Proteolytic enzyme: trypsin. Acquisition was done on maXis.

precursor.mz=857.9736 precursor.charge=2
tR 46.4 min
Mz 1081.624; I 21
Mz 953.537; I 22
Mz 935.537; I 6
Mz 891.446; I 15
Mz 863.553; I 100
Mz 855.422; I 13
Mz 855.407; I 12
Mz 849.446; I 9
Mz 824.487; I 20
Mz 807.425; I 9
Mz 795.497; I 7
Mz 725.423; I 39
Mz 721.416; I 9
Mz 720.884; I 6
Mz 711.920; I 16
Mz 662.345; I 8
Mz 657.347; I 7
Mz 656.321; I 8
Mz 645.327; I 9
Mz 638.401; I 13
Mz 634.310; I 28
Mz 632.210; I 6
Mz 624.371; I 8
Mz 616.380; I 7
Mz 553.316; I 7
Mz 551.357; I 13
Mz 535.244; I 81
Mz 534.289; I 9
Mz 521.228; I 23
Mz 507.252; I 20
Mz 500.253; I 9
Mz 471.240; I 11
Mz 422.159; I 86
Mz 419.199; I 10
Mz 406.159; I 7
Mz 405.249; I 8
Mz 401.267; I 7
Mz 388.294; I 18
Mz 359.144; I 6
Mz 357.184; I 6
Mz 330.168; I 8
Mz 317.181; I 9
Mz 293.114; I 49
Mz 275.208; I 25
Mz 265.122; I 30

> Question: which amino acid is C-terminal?
K, that is, lysine.

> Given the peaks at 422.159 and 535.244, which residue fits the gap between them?
The distance between the peaks is 113.085, which fits the residue mass of leucine or isoleucine (L/I), 113.084.

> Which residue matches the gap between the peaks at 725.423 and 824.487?
Peak-to-peak difference 99.064; matches valine (V), residue mass 99.068.

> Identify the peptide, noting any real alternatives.
YEEIVKEVSSYLKK (confidence 0.99)

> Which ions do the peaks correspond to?
422.159: b3, 535.244: b4, 293.114: b2, 725.423: y6, 265.122: a2, 634.310: b5, 275.208: y2, 953.537: y8, 1081.624: y9, 824.487: y7, 388.294: y3, 711.920: y12++, 891.446: b7, 551.357: y4, 849.446: parent-NH3++, 405.249: YLK internal, 935.537: y8-H2O

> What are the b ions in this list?
b2, b3, b4, b5 and b7.

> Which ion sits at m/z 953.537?
m/z: 953.537 | Ion: y8 | Description: the last 8 residues (EVSSYLKK), charge 1+